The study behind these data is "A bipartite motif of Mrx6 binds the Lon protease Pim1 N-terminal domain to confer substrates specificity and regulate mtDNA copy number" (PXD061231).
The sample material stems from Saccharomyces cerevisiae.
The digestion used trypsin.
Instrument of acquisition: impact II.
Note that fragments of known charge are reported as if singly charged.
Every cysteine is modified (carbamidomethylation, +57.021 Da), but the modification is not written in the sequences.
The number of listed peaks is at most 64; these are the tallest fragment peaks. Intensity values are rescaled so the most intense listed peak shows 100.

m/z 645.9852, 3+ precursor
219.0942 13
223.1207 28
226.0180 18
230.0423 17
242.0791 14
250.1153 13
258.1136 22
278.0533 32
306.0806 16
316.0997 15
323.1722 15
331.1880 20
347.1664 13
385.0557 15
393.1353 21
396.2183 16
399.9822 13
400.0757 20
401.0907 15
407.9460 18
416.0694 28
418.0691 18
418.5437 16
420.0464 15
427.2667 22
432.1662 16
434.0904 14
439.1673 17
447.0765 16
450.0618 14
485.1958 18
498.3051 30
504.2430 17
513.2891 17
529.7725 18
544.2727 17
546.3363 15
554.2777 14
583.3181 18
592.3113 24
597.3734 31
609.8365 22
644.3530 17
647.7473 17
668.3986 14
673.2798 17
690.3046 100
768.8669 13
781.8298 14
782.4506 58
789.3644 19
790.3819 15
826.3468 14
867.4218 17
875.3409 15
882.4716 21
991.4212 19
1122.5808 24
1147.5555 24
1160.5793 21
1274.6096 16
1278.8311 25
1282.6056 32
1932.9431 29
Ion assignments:
* 690.30 = y6
* 782.45 = b9
* 597.37 = b7
* 498.31 = b6
* 1147.56 = b12
* 427.27 = b5
* 789.36 = y7
* 991.42 = y9
* 673.28 = y6-17
* 668.40 = b8
Leading candidate: KAGGIAVANYDSVNENGEK - 90%
Formula: C81H130N24O31
Precursor error: +0.2 ppm
Intensity explained: 25%
Protein match: Peroxisomal hydratase-dehydrogenase-epimerase (FOX2, Q02207)
Species: Saccharomyces cerevisiae
Precursor neutral mass: 1934.934 Da
Stretches of unproven order: K1-I5, D11-S12, N14-K19